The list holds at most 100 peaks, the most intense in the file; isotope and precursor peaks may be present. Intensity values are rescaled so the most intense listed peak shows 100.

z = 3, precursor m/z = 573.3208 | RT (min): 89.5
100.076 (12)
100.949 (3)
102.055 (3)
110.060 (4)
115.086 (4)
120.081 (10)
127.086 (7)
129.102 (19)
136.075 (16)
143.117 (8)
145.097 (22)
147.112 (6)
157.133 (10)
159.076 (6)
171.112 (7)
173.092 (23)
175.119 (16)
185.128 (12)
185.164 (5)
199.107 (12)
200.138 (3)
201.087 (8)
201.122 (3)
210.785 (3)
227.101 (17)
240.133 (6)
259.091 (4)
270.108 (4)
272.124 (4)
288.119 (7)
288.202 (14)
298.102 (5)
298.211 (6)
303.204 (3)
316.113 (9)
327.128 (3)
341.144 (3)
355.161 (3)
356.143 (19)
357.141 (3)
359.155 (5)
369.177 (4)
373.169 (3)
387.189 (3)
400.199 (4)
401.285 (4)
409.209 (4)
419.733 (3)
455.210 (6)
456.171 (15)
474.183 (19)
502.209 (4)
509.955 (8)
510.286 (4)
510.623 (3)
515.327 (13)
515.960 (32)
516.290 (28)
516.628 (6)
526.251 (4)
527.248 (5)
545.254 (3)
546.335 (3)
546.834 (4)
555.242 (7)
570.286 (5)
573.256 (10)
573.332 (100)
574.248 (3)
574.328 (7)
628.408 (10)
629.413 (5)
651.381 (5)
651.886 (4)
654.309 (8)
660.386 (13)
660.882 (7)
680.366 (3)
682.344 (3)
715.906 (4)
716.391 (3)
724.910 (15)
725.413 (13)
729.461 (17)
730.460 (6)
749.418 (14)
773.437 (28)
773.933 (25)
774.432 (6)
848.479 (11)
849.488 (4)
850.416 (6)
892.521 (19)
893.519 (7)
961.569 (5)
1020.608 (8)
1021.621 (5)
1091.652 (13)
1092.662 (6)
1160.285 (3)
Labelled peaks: y13+++ 515.960, y13++ 773.437, y13+++ isotope 516.290, y13++ isotope 773.933, b2 173.092, a2 145.097, PEE internal 356.143, y7 892.521, y6 729.461, y1 175.119, immonium Y 136.075, y12++ 724.910, y2 288.202, y12++ isotope 725.413, y11++ 660.386, y4 515.327, y9 1091.652, y5 628.408, y8 1020.608, y11++ isotope 660.882, y7 isotope 893.519, PEEV internal 455.210, y6 isotope 730.460, y9 isotope 1092.662, y13+++ 2nd isotope 516.628, y13++ 2nd isotope 774.432, y11-H2O++ 651.381, y5 isotope 629.413, y11-H2O++ isotope 651.886, y3 401.285, y12-H2O++ 715.906, y9++ isotope 546.834, PEEVA internal 526.251, immonium E 102.055, y12-NH3++ 716.391, y9++ 546.335
Match: ATPEEVAKYTLNLLR
Match probability: 0.99
PTMs: none
Monoisotopic mass: 1716.9410 Da
Explained intensity: 46%
Bond coverage: 12 of 14
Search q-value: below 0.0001
Protein: Fructose-bisphosphate aldolase (AXG93_4542s1060, A0A176W271)
Residues: 281-295
Organism: Marchantia polymorpha

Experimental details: Taxon: Marchantia polymorpha. Sample details: run type: fraction series; material: thallus with rhizoids; pooled conditions: Tak-1, Tak-2, Mpfer-1, Mpmri-1; extract: strong cation exchange fractionation; fraction: SCX fraction 8. Digestion enzyme: trypsin. For these measurements the instrument was Q Exactive Plus and fragmentation was done by HCD.